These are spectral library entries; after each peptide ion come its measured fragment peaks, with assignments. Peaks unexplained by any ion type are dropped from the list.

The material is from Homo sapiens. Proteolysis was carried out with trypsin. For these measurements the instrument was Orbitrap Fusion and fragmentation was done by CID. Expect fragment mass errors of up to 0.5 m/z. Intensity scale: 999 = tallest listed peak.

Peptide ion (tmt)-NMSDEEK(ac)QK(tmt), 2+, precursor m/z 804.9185
344.3 260 b1
376.3 221 y1
475.1 482 b2
524.6 999 y6(2+)
674.3 245 y3
677.2 780 b4
778.2 217 a5
786.3 846 y4-NH3
932.5 498 y5
935.4 166 b6
1134.6 174 y7
Confidence: 99%

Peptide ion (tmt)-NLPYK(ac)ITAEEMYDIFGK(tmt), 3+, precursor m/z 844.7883
376.2 155 y1
433.4 592 y2
457.3 64 b2
577.9 87 b8-H2O(2+)
580.4 650 y3
581.4 92 y3 iso1
651.6 120 b9(2+)
693.3 91 y4
715.8 223 b10(2+)
781.6 329 b11(2+)
808.7 235 y5
823.6 71 y12(2+)
863.2 345 b12(2+)
887.6 91 b5
888.7 42 b5 iso1
920.8 442 b13(2+)
971.5 118 y6
977.4 999 b14(2+)
1000.6 246 b6
1051.0 825 b15(2+)
1101.6 69 b7
Confidence: 99%

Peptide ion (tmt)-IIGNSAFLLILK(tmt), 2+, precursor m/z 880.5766
343.4 459 b1
376.3 999 y1
489.3 857 y2
602.5 877 y3
714.5 690 b5
871.9 706 precursor-H2O(2+)
975.7 557 y6
1045.7 859 b8
1158.7 742 b9
1305.0 634 y10
1384.9 355 b11
1418.0 735 y11
Confidence: 99%

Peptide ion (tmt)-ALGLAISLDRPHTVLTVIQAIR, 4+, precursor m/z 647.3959
487.2 301 y4
525.9 457 b13(3+)
558.8 700 b14(3+)
584.4 196 b4
596.5 999 b15(3+)
600.3 703 y5
601.5 227 y5 iso1
630.2 644 b16(3+)
655.3 231 b5
699.4 308 y6
701.0 268 b18(3+)
800.4 468 y7
866.5 114 y15(2+)
910.0 241 y16(2+)
913.6 283 y8
914.7 163 y8 iso1
Confidence: 99%

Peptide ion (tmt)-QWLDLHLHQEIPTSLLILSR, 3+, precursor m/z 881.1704
700.9 407 b9(2+)
754.0 303 y13(2+)
765.3 673 b10(2+)
772.3 694 b4
773.4 200 b4 iso1
801.6 298 y7
821.9 999 b11(2+)
912.3 152 b13-H2O(2+)
935.8 521 y16(2+)
999.6 795 y9
1000.5 151 y9 iso1
1022.6 217 b6
1049.4 317 y18(2+)
1112.8 220 y10
1135.8 251 b7
1242.0 330 y11
1369.8 151 y12
Confidence: 99%